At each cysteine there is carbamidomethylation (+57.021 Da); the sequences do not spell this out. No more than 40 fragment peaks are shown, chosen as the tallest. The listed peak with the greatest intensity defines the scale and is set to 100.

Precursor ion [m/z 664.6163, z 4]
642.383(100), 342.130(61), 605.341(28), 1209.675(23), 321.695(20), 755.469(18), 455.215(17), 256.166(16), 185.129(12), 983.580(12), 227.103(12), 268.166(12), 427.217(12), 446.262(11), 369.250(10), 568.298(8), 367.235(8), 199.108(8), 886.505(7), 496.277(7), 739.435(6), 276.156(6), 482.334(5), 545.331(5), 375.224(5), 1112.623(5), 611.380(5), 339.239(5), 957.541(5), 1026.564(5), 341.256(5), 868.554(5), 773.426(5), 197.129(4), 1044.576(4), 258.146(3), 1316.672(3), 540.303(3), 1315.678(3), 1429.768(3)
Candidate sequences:
  AIALLEQFASMTGIPEDIIPVAVEK [firm, 99%]
PTMs: none | Bond coverage: 19 of 24 | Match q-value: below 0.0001 | Taxon: Mus musculus | Observed mass: 2654.436 Da
Matched peaks:
ion	m/z
b(2)	185.129
int(PV)	197.129
int(PE-28)	199.108
int(PE)	227.103
b(3)	256.166
y(2)-18	258.146
int(GIP)	268.166
y(2)	276.156
y(6)^2	321.695
a(4)	341.256
int(PED)	342.130
int(PVAV)	367.235
b(4)	369.250
y(3)	375.224
y(4)	446.262
int(IPED)	455.215
b(5)	482.334
int(PVAVE)	496.277
y(5)	545.331
int(PEDII)	568.298
y(11)^2	605.341
b(6)	611.380
y(6)	642.383
b(7)	739.435
y(7)	755.469
y(8)	868.554
b(8)	886.505
b(9)	957.541
y(9)	983.580
b(10)-18	1026.564
b(10)	1044.576
y(10)	1112.623
y(11)	1209.675
b(13)-18	1315.678
b(13)-18 M+1	1316.672

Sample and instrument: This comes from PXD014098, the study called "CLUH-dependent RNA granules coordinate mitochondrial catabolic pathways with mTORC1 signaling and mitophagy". The sample was sourced from Mus musculus. Sample conditions: material: primary hepatocytes; genotype: liver-specific Cluh knockout. Enzyme used for proteolysis: trypsin. Acquisition details: instrument Q Exactive, fragmentation HCD.